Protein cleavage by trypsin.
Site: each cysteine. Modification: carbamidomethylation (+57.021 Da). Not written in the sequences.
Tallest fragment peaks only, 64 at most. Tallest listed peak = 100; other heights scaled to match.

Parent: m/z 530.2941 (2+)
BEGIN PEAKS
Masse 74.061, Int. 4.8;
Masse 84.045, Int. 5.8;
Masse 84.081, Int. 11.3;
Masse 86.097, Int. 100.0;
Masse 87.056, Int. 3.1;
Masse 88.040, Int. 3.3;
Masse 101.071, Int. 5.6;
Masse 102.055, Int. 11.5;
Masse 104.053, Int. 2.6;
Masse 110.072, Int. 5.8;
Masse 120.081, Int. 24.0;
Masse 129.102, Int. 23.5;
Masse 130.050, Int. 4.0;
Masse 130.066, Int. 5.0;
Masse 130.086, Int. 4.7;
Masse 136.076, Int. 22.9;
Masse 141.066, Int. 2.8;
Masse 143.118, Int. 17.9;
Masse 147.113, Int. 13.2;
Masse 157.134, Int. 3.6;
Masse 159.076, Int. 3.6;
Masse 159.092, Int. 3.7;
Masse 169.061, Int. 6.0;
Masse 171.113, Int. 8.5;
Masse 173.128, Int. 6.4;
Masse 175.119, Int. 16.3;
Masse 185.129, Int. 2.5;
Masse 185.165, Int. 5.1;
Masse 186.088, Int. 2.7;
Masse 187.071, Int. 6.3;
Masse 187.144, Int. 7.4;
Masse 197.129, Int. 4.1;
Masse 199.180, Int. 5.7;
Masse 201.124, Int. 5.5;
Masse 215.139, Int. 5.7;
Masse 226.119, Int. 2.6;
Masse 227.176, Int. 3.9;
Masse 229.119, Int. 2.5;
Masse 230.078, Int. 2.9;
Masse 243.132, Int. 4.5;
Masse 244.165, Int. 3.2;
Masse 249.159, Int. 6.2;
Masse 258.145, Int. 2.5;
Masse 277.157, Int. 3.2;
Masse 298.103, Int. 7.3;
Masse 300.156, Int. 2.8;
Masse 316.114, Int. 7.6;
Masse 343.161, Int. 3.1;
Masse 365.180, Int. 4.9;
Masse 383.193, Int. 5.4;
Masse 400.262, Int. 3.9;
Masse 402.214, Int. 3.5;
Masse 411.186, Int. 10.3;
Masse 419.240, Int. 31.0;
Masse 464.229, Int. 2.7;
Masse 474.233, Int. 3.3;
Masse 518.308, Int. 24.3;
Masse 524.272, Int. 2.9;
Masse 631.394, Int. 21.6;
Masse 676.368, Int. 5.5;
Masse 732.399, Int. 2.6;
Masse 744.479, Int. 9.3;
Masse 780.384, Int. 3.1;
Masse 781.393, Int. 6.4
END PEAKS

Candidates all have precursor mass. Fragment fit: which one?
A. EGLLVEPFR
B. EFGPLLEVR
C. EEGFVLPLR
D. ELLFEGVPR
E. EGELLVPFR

E
Ion matches (b and y): 4 for A, 1 for B, 3 for C, 2 for D and 7 for E.

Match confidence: 99%
Assigned peaks: 84.045 Imm-E-H2O | 86.097 Imm-L/I | 102.055 a1 | 120.081 Imm-F | 159.076 a2 | 169.061 b2-H2O | 175.119 y1 | 187.071 b2 | 197.129 internal-VP | 199.180 internal-LL-CO | 215.139 internal-EL-CO | 227.176 internal-LL | 243.132 internal-EL | 298.103 b3-H2O | 300.156 internal-GEL | 316.114 b3 | 402.214 y3-NH3 | 411.186 b4-H2O | 419.240 y3 | 518.308 y4 | 524.272 b5-H2O | 631.394 y5 | 744.479 y6